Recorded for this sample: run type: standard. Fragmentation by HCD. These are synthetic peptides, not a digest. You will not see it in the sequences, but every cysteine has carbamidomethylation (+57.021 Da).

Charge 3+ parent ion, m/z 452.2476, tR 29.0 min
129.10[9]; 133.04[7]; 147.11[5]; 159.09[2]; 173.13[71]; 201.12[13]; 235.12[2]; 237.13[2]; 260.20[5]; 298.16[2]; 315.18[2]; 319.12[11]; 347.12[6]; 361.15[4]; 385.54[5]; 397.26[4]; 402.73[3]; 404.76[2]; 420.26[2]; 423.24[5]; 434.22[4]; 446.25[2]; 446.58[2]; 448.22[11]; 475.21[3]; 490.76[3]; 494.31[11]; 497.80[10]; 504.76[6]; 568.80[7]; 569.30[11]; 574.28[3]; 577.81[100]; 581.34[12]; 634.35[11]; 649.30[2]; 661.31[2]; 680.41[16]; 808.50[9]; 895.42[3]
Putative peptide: SLCWKVSPHIK
Confidence: 99%
Next best: none found
Modifications: only the fixed ones; Chemical formula: C62H99N17O15S; Monoisotopic mass: 1353.7227 Da; Bond coverage: 10 of 10; Order not fixed by the main ion series: none
Fragment matches:
129.10 → y1-18
133.04 → immonium C(cam)
147.11 → y1
159.09 → immonium W
173.13 → a2
201.12 → b2
235.12 → internal PH
260.20 → y2
315.18 → internal WK
319.12 → internal CW-28
347.12 → internal CW
361.15 → b3
385.54 → y9^3
397.26 → y3
404.76 → y7^2
423.24 → y10^3
446.25 → prec-18^3
446.58 → prec-18^3 M+1
475.21 → internal CWK
494.31 → y4
497.80 → y8^2
568.80 → y9-18^2
569.30 → y9-17^2
574.28 → internal CWKV
577.81 → y9^2
581.34 → y5
634.35 → y10^2
680.41 → y6
808.50 → y7